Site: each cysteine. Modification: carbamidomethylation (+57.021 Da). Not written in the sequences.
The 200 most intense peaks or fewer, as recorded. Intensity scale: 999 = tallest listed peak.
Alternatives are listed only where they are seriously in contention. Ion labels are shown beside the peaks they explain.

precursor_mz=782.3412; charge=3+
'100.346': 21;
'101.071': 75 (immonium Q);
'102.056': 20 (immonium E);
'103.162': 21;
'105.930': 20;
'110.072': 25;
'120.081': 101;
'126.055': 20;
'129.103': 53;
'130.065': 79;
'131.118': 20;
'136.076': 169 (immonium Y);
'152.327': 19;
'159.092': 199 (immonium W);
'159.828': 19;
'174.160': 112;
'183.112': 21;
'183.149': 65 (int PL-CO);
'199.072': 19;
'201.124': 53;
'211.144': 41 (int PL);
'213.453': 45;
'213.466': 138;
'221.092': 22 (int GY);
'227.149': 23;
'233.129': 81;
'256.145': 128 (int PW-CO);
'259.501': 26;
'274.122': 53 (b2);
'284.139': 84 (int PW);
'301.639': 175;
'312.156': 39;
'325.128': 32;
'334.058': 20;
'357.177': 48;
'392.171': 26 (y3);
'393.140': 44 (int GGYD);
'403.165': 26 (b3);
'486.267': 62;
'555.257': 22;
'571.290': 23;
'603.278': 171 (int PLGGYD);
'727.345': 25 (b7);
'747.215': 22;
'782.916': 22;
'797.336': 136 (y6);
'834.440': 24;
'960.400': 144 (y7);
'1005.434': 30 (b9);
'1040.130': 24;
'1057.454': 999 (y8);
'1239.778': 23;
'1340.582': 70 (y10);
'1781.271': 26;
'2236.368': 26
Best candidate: ICEPLGGYDPWPYNYQGCR (0.90)
Modifications: only the fixed ones | Theoretical neutral mass: 2344.0041 Da | Precursor error: -1.0 ppm | Explained intensity: 63% | Bond coverage: 8 of 18 | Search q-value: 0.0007 | Observed mass: 2344.002 Da

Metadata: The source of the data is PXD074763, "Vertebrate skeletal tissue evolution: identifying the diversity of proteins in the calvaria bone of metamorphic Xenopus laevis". Material from Xenopus laevis was analysed. Stage NF60 calvaria cleaned with collagenase/trypsin and dried, chondroitinase-treated, then extracted sequentially with 4 M guanidine (E1) and 0.5 M EDTA (E2). SP3 cleanup and trypsin digestion, reversed-phase nanoLC on UltiMate 3000 with Q Exactive HF-X, HCD. The sample: material: calvaria bone (frontoparietal); time: stage NF60 (metamorphic tadpole). Proteolysis was carried out with trypsin. Measured on Q Exactive HF-X. These are deconvoluted peaks, so an ion of higher charge, the precursor included, can appear at its 1+ m/z.